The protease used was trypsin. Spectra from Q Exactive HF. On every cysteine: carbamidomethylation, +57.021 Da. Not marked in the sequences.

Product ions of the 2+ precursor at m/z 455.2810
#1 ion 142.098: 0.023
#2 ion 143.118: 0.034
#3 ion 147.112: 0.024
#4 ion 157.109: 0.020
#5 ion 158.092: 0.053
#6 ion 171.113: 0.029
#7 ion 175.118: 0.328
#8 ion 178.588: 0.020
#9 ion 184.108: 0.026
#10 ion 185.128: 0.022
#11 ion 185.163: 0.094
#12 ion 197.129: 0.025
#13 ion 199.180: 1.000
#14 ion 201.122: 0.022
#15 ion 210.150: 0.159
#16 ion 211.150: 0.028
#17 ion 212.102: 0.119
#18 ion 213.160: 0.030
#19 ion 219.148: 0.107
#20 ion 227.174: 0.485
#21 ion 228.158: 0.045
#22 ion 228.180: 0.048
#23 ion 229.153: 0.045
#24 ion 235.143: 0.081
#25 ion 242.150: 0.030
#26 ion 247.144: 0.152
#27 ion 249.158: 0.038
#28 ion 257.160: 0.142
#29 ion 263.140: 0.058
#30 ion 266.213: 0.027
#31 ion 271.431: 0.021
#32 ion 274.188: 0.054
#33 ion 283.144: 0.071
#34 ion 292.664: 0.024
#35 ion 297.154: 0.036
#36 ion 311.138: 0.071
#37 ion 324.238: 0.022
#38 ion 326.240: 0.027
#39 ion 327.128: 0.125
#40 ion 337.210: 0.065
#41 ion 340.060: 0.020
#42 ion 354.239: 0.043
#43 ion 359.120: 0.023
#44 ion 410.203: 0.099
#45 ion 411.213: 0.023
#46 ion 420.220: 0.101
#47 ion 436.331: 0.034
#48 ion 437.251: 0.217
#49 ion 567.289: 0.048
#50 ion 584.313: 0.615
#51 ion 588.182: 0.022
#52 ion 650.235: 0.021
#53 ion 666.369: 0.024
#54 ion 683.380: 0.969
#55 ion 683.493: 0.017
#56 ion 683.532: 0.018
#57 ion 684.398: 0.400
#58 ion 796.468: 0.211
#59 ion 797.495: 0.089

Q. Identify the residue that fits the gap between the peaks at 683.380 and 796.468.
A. Observed 113.088, residue mass 113.084, matched to leucine or isoleucine (L/I).

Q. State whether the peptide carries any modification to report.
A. No, there is none to report.

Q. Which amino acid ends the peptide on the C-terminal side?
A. R = arginine.

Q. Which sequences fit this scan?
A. LLVFYVR (confidence 99%)

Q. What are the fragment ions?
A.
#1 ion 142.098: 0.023 [unknown]
#2 ion 143.118: 0.034 [unknown]
#3 ion 147.112: 0.024 [unknown]
#4 ion 157.109: 0.020 [y1-H2O]
#5 ion 158.092: 0.053 [y1-NH3]
#6 ion 171.113: 0.029 [unknown]
#7 ion 175.118: 0.328 [y1]
#8 ion 178.588: 0.020 [unknown]
#9 ion 184.108: 0.026 [unknown]
#10 ion 185.128: 0.022 [unknown]
#11 ion 185.163: 0.094 [internal-LV-CO]
#12 ion 197.129: 0.025 [unknown]
#13 ion 199.180: 1.000 [a2]
#14 ion 201.122: 0.022 [unknown]
#15 ion 210.150: 0.159 [unknown]
#16 ion 211.150: 0.028 [unknown]
#17 ion 212.102: 0.119 [unknown]
#18 ion 213.160: 0.030 [internal-LV]
#19 ion 219.148: 0.107 [internal-VF-CO]
#20 ion 227.174: 0.485 [b2]
#21 ion 228.158: 0.045 [unknown]
#22 ion 228.180: 0.048 [unknown]
#23 ion 229.153: 0.045 [unknown]
#24 ion 235.143: 0.081 [internal-YV-CO]
#25 ion 242.150: 0.030 [unknown]
#26 ion 247.144: 0.152 [internal-VF]
#27 ion 249.158: 0.038 [unknown]
#28 ion 257.160: 0.142 [y2-NH3]
#29 ion 263.140: 0.058 [internal-YV]
#30 ion 266.213: 0.027 [unknown]
#31 ion 271.431: 0.021 [unknown]
#32 ion 274.188: 0.054 [y2]
#33 ion 283.144: 0.071 [internal-FY-CO]
#34 ion 292.664: 0.024 [y4++]
#35 ion 297.154: 0.036 [unknown]
#36 ion 311.138: 0.071 [internal-FY]
#37 ion 324.238: 0.022 [unknown]
#38 ion 326.240: 0.027 [b3]
#39 ion 327.128: 0.125 [unknown]
#40 ion 337.210: 0.065 [unknown]
#41 ion 340.060: 0.020 [unknown]
#42 ion 354.239: 0.043 [unknown]
#43 ion 359.120: 0.023 [unknown]
#44 ion 410.203: 0.099 [internal-VFY]
#45 ion 411.213: 0.023 [unknown]
#46 ion 420.220: 0.101 [y3-NH3]
#47 ion 436.331: 0.034 [unknown]
#48 ion 437.251: 0.217 [y3]
#49 ion 567.289: 0.048 [y4-NH3]
#50 ion 584.313: 0.615 [y4]
#51 ion 588.182: 0.022 [unknown]
#52 ion 650.235: 0.021 [unknown]
#53 ion 666.369: 0.024 [y5-NH3]
#54 ion 683.380: 0.969 [y5]
#55 ion 683.493: 0.017 [unknown]
#56 ion 683.532: 0.018 [unknown]
#57 ion 684.398: 0.400 [unknown]
#58 ion 796.468: 0.211 [y6]
#59 ion 797.495: 0.089 [unknown]